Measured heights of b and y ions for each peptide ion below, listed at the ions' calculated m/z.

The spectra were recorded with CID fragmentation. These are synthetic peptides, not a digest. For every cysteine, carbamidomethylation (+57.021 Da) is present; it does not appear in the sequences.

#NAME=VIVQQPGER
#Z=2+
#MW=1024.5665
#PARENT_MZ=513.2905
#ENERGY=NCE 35
| mass/charge | RelativeIntensity | ion |
| :-: | :-: | :-: |
| 175.119 | 2 | y1 |
| 213.160 | 41 | b2 |
| 229.622 | 2 | y4++ |
| 293.651 | 1 | y5++ |
| 304.162 | 1 | y2 |
| 312.228 | 16 | b3 |
| 357.680 | 7 | y6++ |
| 361.183 | 2 | y3 |
| 407.214 | 87 | y7++ |
| 440.287 | 16 | b4 |
| 458.236 | 88 | y4 |
| 463.756 | 8 | y8++ |
| 568.345 | 43 | b5 |
| 586.294 | 58 | y5 |
| 665.398 | 1 | b6 |
| 714.353 | 61 | y6 |
| 722.420 | 1 | b7 |
| 813.421 | 100 | y7 |
| 851.462 | 4 | b8 |
| 926.505 | 1 | y8 |

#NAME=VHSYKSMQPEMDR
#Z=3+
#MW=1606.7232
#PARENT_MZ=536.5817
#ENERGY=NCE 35
| mass/charge | RelativeIntensity | ion |
| :-: | :-: | :-: |
| 175.119 | 4 | y1 |
| 211.097 | 1 | y3++ |
| 237.135 | 20 | b2 |
| 244.119 | 1 | b4++ |
| 275.618 | 1 | y4++ |
| 290.146 | 1 | y2 |
| 308.166 | 1 | b5++ |
| 324.145 | 10 | y5++ |
| 324.167 | 10 | b3 |
| 388.174 | 1 | y6++ |
| 417.202 | 2 | b7++ |
| 421.186 | 4 | y3 |
| 481.232 | 3 | b8++ |
| 487.230 | 2 | b4 |
| 529.758 | 2 | b9++ |
| 550.229 | 3 | y4 |
| 561.258 | 5 | y9++ |
| 594.279 | 1 | b10++ |
| 615.325 | 1 | b5 |
| 642.789 | 13 | y10++ |
| 647.282 | 37 | y5 |
| 659.800 | 1 | b11++ |
| 686.305 | 100 | y11++ |
| 702.357 | 1 | b6 |
| 717.313 | 3 | b12++ |
| 754.835 | 1 | y12++ |
| 775.340 | 3 | y6 |
| 833.397 | 1 | b7 |
| 906.381 | 1 | y7 |
| 961.456 | 2 | b8 |
| 993.413 | 4 | y8 |
| 1121.508 | 1 | y9 |
| 1284.571 | 1 | y10 |
| 1371.603 | 1 | y11 |

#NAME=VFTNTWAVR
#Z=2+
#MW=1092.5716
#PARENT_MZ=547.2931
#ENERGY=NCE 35
| mass/charge | RelativeIntensity | ion |
| :-: | :-: | :-: |
| 175.119 | 5 | y1 |
| 247.144 | 23 | b2 |
| 274.187 | 6 | y2 |
| 345.224 | 12 | y3 |
| 348.192 | 8 | b3 |
| 424.225 | 9 | y7++ |
| 462.235 | 2 | b4 |
| 497.759 | 6 | y8++ |
| 531.304 | 16 | y4 |
| 563.282 | 5 | b5 |
| 632.352 | 10 | y5 |
| 746.394 | 16 | y6 |
| 749.362 | 6 | b6 |
| 820.399 | 3 | b7 |
| 847.442 | 100 | y7 |
| 919.467 | 9 | b8 |
| 994.510 | 3 | y8 |

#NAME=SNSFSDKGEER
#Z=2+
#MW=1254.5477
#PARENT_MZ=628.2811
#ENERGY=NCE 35
| mass/charge | RelativeIntensity | ion |
| :-: | :-: | :-: |
| 175.119 | 1 | y1 |
| 202.082 | 5 | b2 |
| 289.114 | 6 | b3 |
| 304.162 | 40 | y2 |
| 309.664 | 1 | y5++ |
| 367.177 | 1 | y6++ |
| 383.672 | 1 | b7++ |
| 410.693 | 5 | y7++ |
| 412.183 | 2 | b8++ |
| 433.204 | 6 | y3 |
| 436.183 | 2 | b4 |
| 484.228 | 14 | y8++ |
| 490.226 | 26 | y4 |
| 523.215 | 4 | b5 |
| 527.744 | 61 | y9++ |
| 541.225 | 4 | b10++ |
| 584.765 | 14 | y10++ |
| 618.321 | 100 | y5 |
| 638.242 | 3 | b6 |
| 733.348 | 12 | y6 |
| 766.337 | 3 | b7 |
| 820.380 | 36 | y7 |
| 823.358 | 2 | b8 |
| 952.401 | 37 | b9 |
| 967.448 | 13 | y8 |
| 1054.480 | 15 | y9 |
| 1081.443 | 8 | b10 |
| 1168.523 | 1 | y10 |

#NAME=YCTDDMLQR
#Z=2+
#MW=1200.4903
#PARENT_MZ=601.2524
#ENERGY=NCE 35
| mass/charge | RelativeIntensity | ion |
| :-: | :-: | :-: |
| 175.119 | 1 | y1 |
| 274.155 | 1 | y4++ |
| 303.178 | 7 | y2 |
| 324.101 | 32 | b2 |
| 331.668 | 1 | y5++ |
| 389.182 | 1 | y6++ |
| 416.262 | 7 | y3 |
| 425.149 | 3 | b3 |
| 439.705 | 1 | y7++ |
| 519.721 | 7 | y8++ |
| 540.176 | 4 | b4 |
| 547.302 | 34 | y4 |
| 655.203 | 5 | b5 |
| 662.329 | 9 | y5 |
| 777.356 | 15 | y6 |
| 786.243 | 2 | b6 |
| 878.404 | 100 | y7 |
| 899.327 | 2 | b7 |
| 1027.386 | 3 | b8 |
| 1038.434 | 3 | y8 |

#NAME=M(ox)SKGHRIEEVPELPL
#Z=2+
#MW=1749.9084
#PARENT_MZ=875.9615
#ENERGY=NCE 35
| mass/charge | RelativeIntensity | ion |
| :-: | :-: | :-: |
| 342.239 | 3 | y3 |
| 363.170 | 1 | b3 |
| 420.191 | 1 | b4 |
| 471.281 | 1 | y4 |
| 478.243 | 1 | b8++ |
| 542.764 | 1 | b9++ |
| 557.250 | 1 | b5 |
| 568.334 | 16 | y5 |
| 592.298 | 2 | b10++ |
| 640.824 | 2 | b11++ |
| 667.403 | 2 | y6 |
| 694.880 | 1 | y12++ |
| 705.346 | 13 | b12++ |
| 713.351 | 1 | b6 |
| 758.928 | 2 | y13++ |
| 761.888 | 100 | b13++ |
| 796.445 | 1 | y7 |
| 802.444 | 1 | y14++ |
| 810.414 | 7 | b14++ |
| 826.435 | 1 | b7 |
| 925.488 | 1 | y8 |
| 955.478 | 2 | b8 |
| 1038.572 | 1 | y9 |
| 1084.520 | 4 | b9 |
| 1183.589 | 42 | b10 |
| 1194.673 | 1 | y10 |
| 1280.642 | 1 | b11 |
| 1331.732 | 1 | y11 |
| 1388.753 | 1 | y12 |
| 1409.684 | 3 | b12 |
| 1516.848 | 1 | y13 |
| 1522.768 | 9 | b13 |
| 1603.880 | 1 | y14 |

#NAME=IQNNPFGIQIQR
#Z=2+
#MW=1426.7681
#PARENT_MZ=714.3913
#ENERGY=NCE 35
| mass/charge | RelativeIntensity | ion |
| :-: | :-: | :-: |
| 242.150 | 13 | b2 |
| 303.178 | 12 | y2 |
| 356.193 | 4 | b3 |
| 416.262 | 19 | y3 |
| 431.251 | 1 | y7++ |
| 470.236 | 18 | b4 |
| 479.777 | 7 | y8++ |
| 536.799 | 2 | y9++ |
| 544.320 | 75 | y4 |
| 567.289 | 3 | b5 |
| 593.820 | 9 | y10++ |
| 657.404 | 22 | y5 |
| 657.849 | 22 | y11++ |
| 714.357 | 1 | b6 |
| 714.426 | 1 | y6 |
| 771.378 | 4 | b7 |
| 861.494 | 10 | y7 |
| 884.462 | 22 | b8 |
| 958.547 | 100 | y8 |
| 1012.521 | 8 | b9 |
| 1072.590 | 19 | y9 |
| 1125.605 | 8 | b10 |
| 1186.633 | 43 | y10 |
| 1253.664 | 9 | b11 |
| 1314.691 | 1 | y11 |

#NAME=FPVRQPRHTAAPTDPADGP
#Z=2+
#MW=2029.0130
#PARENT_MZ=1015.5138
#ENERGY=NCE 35
| mass/charge | RelativeIntensity | ion |
| :-: | :-: | :-: |
| 456.209 | 1 | y5 |
| 500.298 | 1 | b4 |
| 560.312 | 1 | b9++ |
| 571.236 | 1 | y6 |
| 595.831 | 1 | b10++ |
| 628.357 | 1 | b5 |
| 672.284 | 1 | y7 |
| 730.399 | 1 | b13++ |
| 765.868 | 1 | y15++ |
| 769.336 | 1 | y8 |
| 787.913 | 100 | b14++ |
| 836.439 | 1 | b15++ |
| 840.373 | 1 | y9 |
| 843.919 | 1 | y16++ |
| 871.958 | 1 | b16++ |
| 881.510 | 1 | b7 |
| 893.453 | 1 | y17++ |
| 911.411 | 1 | y10 |
| 929.471 | 59 | b17++ |
| 957.982 | 2 | b18++ |
| 1149.517 | 1 | y12 |
| 1261.691 | 1 | b11 |
| 1305.618 | 1 | y13 |
| 1402.671 | 1 | y14 |
| 1530.729 | 1 | y15 |
| 1574.819 | 1 | b14 |